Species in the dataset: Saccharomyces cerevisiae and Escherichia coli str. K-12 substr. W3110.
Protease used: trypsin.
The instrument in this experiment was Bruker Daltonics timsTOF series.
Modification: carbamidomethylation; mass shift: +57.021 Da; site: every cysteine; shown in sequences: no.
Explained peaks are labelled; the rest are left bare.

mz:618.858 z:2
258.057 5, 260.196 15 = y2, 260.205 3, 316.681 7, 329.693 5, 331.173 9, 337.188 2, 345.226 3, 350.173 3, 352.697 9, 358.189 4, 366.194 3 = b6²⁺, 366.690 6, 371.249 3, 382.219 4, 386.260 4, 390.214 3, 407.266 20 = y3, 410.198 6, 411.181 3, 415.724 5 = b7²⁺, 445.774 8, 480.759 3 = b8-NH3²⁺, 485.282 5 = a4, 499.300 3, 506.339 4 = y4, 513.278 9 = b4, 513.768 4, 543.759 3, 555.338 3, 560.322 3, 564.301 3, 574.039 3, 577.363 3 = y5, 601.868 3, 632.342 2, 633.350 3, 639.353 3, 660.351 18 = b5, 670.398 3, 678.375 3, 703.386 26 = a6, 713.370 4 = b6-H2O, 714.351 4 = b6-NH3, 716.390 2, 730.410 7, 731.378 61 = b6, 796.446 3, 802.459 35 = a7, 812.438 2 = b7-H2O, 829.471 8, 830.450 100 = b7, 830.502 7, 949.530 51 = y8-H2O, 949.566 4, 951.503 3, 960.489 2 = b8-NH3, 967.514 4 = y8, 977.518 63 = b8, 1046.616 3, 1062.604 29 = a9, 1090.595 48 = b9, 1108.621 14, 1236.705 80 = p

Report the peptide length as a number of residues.
The peptide has 10 residues.

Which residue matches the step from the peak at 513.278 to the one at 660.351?
A difference of 147.073 is observed; it matches phenylalanine (F), residue mass 147.068.

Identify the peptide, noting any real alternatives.
1) LRENFAVFLK, 99%